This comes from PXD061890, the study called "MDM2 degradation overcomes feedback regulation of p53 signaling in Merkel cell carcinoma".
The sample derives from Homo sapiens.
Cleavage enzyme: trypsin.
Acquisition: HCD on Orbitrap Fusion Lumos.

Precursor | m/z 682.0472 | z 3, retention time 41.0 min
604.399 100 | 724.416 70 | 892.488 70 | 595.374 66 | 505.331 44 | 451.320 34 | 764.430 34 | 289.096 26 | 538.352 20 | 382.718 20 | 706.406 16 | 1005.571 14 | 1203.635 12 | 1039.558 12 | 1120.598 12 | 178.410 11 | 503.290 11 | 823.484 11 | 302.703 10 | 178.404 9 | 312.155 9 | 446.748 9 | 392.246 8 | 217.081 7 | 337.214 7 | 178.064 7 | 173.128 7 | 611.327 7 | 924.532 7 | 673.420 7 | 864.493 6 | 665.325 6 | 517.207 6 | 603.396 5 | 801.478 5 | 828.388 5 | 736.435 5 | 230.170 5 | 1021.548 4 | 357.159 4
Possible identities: {"(+304.21)-SIVC(+57.02)QIDTVEGSK(+304.21)": "almost certain"}
Calculated mass: 2043.1167 Da
Mass error: +1.5 ppm
Intensity explained: 80%
Bonds covered: 12 of 12
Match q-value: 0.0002
Protein match: Intermembrane lipid transfer protein VPS13A (VPS13A, Q96RL7)
Residues: 1976-1988
Precursor neutral mass: 2043.120 Da
Matched peaks:
b3 604.40
y4 724.42
b5 892.49
y3 595.37
b2 505.33
y1 451.32
b4 764.43
internal C(+57.02)Q 289.10
y2 538.35
y4-H2O 706.41
b6 1005.57
b8-H2O 1203.64
y7 1039.56
b7 1120.60
y5 823.48
b1 392.25
internal DT 217.08
y6 924.53
a5 864.49
internal C(+57.02)QID 517.21
a4 736.44
y7-H2O 1021.55